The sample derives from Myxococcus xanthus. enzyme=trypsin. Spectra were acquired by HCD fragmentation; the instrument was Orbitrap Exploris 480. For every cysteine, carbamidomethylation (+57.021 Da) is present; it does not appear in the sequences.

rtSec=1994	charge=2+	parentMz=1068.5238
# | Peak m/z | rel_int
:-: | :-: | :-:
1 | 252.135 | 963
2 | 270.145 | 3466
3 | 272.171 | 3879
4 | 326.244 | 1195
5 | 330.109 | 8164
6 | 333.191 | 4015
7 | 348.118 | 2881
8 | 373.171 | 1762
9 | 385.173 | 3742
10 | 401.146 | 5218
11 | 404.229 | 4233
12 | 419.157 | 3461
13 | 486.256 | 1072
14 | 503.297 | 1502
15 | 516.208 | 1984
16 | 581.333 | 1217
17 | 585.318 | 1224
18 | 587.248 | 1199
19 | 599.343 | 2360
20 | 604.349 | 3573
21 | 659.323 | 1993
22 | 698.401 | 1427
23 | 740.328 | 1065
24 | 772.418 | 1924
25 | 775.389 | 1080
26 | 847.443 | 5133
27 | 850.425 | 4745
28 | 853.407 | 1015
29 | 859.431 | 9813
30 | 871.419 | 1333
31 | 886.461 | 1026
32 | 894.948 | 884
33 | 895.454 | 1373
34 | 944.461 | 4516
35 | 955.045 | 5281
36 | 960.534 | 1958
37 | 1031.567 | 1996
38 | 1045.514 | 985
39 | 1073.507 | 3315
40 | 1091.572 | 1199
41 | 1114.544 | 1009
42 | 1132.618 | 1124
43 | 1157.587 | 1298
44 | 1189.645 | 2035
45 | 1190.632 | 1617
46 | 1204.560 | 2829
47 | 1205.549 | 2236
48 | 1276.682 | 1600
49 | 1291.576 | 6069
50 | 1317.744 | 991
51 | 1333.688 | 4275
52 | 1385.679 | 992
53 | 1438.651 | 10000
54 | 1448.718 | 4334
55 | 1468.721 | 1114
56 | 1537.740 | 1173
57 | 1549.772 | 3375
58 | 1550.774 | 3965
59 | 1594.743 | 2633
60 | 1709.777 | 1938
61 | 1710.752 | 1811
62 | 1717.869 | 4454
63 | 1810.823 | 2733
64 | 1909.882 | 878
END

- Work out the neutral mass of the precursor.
  From (m/z − 1.00728) × 2 we get 2135.033 Da.

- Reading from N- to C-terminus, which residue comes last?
  R, arginine.

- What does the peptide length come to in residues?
  19 amino acid residues.

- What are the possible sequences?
  #1 IIVTDGVFSMEGDICNLPR: 0.99

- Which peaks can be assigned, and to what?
  272.17: y2
659.32: y5
772.42: y6
944.46: y8
1073.51: y9
1204.56: y10
1291.58: y11
1438.65: y12
1537.74: y13
1594.74: y14
1709.78: y15
1810.82: y16
1909.88: y17
326.24: b3
599.34: b6
698.40: b7
581.33: b6-H2O
373.17: int VTDG